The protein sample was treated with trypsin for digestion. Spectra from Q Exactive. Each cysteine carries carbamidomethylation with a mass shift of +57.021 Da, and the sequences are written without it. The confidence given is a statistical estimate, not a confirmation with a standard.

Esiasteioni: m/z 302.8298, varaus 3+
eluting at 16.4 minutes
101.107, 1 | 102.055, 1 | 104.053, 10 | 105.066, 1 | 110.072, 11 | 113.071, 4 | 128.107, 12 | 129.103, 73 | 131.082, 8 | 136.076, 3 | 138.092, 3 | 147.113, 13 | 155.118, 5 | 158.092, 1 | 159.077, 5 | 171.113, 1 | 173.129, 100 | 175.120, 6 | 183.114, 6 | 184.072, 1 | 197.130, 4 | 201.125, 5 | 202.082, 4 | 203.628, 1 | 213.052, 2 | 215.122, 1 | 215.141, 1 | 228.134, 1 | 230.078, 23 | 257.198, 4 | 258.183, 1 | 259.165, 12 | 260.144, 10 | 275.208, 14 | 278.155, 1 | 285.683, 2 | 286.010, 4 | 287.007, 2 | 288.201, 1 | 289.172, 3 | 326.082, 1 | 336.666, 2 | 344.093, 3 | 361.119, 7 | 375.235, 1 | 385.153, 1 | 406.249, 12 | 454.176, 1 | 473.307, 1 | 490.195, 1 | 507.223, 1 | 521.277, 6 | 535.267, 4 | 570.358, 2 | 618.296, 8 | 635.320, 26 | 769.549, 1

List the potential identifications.
ASINDMKK
Probability: 99%

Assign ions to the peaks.
129.103 -> y1-H2O; 635.320 -> y5; 275.208 -> y2; 147.113 -> y1; 406.249 -> y3; 104.053 -> imm. M; 131.082 -> a2; 618.296 -> y5-NH3; 361.119 -> internal NDM; 521.277 -> y4; 159.077 -> b2; 257.198 -> y2-H2O; 101.107 -> imm. K; 203.628 -> y3(2+); 258.183 -> y2-NH3